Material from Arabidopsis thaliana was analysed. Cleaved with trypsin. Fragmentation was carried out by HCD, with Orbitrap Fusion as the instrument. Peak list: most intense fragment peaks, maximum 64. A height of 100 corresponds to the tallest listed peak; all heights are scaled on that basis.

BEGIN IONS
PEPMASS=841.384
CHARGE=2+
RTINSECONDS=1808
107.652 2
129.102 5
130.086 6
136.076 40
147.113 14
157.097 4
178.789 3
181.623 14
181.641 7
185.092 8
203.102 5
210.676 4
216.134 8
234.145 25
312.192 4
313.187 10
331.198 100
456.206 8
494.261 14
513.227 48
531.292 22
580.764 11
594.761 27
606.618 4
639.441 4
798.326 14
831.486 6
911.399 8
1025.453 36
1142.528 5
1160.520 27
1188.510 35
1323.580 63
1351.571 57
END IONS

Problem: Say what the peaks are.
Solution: y1 +K = 147.113, y2 +S = 234.145, y3 +P = 331.198, y4 +Y = 494.261, y9 = 1142.528, b6 = 798.326, b7 +I = 911.399, b7^2+ = 456.206, b8 +N = 1025.453, b8^2+ = 513.227, b9 +Y = 1188.510, b9^2+ = 594.761, b10 +Y = 1351.571, y1-18 = 129.102, y1-17 = 130.086, y2-18 = 216.134, y3-18 = 313.187, a9 = 1160.520, a10 = 1323.580, int PS-28 = 157.097, int PS = 185.092, imm(Y) = 136.076

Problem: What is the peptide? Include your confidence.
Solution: MHRDEEINYYPSK
Chance of being right: 0.99

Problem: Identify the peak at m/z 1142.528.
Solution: Peak m/z 1142.528 -> y9: the last 9 residues (EEINYYPSK), charge 1+.

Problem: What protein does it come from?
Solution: Catalase-3 (CAT3, Q42547), residues 384 to 396; number of other genes with the same peptide: 3.